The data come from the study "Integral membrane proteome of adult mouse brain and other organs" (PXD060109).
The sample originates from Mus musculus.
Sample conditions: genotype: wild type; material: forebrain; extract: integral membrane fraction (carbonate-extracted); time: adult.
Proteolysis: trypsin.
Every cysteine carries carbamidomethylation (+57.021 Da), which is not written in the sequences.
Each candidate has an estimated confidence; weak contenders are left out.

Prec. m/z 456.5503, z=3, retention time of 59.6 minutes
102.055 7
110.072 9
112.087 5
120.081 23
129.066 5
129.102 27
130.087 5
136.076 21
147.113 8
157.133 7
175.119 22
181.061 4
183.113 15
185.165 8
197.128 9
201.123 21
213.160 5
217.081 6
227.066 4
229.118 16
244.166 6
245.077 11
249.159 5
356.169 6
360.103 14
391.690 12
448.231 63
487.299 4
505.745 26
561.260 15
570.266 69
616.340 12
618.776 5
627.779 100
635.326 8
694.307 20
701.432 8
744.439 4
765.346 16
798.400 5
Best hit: LDEDLAGYCRR
Conf.: confident
Could also be: -
Mods: only the fixed ones
Formula: C56H90N18O20S
Matched intensity: 73%
Cleavages seen: 7 of 10
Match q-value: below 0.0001
From protein: 2',3'-cyclic-nucleotide 3'-phosphodiesterase (Cnp, P16330)
Location: 103-113
Measured neutral mass: 1366.629 Da
Stretches of unproven order: G7-R10
Annotation:
| m/z | ion |
|---|---|
| 175.119 | y1 |
| 356.169 | y5^2+ |
| 391.690 | y6^2+ |
| 448.231 | y7^2+ |
| 505.745 | y8^2+ |
| 570.266 | y9^2+ |
| 627.779 | y10^2+ |
| 229.118 | b2 |
| 694.307 | y5-17 |
| 765.346 | y6-17 |
| 561.260 | y9-18^2+ |
| 618.776 | y10-18^2+ |
| 201.123 | a2 |
| 129.066 | int AG |
| 217.081 | int DE-28 |
| 227.066 | int DE-18 |
| 245.077 | int DE |
| 360.103 | int DED |
| 102.055 | E immonium |
| 112.087 | R-17 immonium |
| 136.076 | Y immonium |